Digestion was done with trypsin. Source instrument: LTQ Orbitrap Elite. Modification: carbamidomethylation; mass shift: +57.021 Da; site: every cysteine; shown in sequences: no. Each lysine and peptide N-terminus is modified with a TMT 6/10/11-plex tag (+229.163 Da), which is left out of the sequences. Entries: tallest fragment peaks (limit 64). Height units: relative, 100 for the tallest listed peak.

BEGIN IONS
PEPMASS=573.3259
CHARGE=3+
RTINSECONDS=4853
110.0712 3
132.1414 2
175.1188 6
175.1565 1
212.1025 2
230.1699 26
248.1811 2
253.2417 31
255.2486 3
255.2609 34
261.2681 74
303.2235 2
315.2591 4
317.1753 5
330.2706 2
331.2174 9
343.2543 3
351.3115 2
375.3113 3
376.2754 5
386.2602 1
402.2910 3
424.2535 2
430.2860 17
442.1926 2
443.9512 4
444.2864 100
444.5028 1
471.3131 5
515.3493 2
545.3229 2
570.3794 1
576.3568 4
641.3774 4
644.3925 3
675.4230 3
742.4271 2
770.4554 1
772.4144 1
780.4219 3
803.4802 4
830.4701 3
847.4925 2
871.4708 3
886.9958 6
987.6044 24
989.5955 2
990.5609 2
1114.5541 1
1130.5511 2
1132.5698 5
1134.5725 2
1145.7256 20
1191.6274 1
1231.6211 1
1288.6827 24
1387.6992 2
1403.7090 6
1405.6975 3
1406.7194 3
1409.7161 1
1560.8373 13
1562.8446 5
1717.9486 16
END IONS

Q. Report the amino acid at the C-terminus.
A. Arginine, R.

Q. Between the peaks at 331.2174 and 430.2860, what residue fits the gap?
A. The gap comes to 99.0686. The residue that fits is valine (V), residue mass 99.0684.

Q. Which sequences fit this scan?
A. TVPNTEWEKR (confidence 99%)

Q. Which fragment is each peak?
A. 175.1188 y1 | 847.4925 y4 | 424.2535 y4++ | 1191.6274 y7 | 1288.6827 y8 | 331.2174 b1 | 430.2860 b2 | 641.3774 b4 | 742.4271 b5 | 871.4708 b6 | 515.3493 y2-NH3 | 644.3925 y3-NH3 | 830.4701 y4-NH3 | 303.2235 a1 | 402.2910 a2 | 230.1699 intact tag

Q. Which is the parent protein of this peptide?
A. peptide-methionine (R)-S-oxide reductase (MGAL_10B093982, A0A8B6D5V2), residues 192 to 201.

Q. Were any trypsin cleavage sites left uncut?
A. The sequence shows 1: after K9.

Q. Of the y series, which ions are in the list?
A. y1, y4, y7 and y8.

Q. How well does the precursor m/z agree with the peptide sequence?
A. Compared with the calculated m/z (573.3261), the error amounts to -0.3 ppm.